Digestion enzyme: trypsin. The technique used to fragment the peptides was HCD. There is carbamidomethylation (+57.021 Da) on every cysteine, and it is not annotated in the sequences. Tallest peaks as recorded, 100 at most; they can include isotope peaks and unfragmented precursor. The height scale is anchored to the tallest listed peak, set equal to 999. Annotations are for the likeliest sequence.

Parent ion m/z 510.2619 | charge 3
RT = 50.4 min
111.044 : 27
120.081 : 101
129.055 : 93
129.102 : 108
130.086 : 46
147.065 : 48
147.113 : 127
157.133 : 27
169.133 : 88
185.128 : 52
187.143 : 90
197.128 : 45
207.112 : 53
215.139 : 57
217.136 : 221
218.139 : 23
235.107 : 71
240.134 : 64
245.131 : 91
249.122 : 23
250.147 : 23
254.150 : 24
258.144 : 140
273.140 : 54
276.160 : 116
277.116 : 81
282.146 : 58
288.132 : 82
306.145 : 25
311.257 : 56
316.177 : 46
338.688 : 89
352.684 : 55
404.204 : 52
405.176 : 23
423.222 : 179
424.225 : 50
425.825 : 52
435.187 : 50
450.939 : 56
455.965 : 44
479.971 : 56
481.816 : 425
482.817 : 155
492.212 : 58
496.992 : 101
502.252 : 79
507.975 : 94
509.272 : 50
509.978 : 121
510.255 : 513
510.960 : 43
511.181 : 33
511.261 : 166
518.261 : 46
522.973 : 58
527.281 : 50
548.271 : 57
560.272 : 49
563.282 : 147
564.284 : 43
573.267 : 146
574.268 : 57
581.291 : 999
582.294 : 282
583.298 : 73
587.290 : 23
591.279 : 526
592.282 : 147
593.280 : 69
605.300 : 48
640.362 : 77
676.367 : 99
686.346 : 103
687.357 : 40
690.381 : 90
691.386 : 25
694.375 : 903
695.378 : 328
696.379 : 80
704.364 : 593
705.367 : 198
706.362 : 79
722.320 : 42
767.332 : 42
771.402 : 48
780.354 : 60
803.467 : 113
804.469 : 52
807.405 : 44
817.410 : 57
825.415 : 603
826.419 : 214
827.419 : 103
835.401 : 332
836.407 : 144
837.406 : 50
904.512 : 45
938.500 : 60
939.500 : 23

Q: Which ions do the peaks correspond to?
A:
mz,ion
581.291,y5
694.375,y6
825.415,y7
704.364,b6
591.279,b5
835.401,b7
695.378,y6 iso1
582.294,y5 iso1
217.136,int LM-28
826.419,y7 iso1
705.367,b6 iso1
423.222,y3
563.282,y5-18
592.282,b5 iso1
573.267,b5-18
836.407,b7 iso1
258.144,y2-18
147.113,y1
129.102,y1-18
686.346,b6-18
827.419,y7 iso2
120.081,imm F
676.367,y6-18
245.131,int LM
338.688,y6-18^2
288.132,int ASF-18
277.116,int FE
696.379,y6 iso2
640.362,b6-64
583.298,y5 iso2
235.107,int SF
593.280,b5 iso2
938.500,y8
282.146,y5-18^2
492.212,b4
574.268,b5-18 iso1
352.684,b6^2
207.112,int SF-28
185.128,int LA
404.204,y7-18^2
424.225,y3 iso1
527.281,b5-64
837.406,b7 iso2
435.187,int ASFE
771.402,b7-64
130.086,y1-17
807.405,y7-18
564.284,y5-18 iso1
157.133,int LA-28
306.145,int ASF
218.139,int LM-28 iso1
249.122,int FE-28
405.176,b3
939.500,y8 iso1

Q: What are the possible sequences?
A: M(ox)KESVLMLASFEK
Confidence: 99%

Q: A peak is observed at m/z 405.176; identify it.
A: For m/z 405.176, the assignment is b3: the first 3 residues (MKE), charge 1+.

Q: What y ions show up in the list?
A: y1, y3, y5, y6, y7 and y8.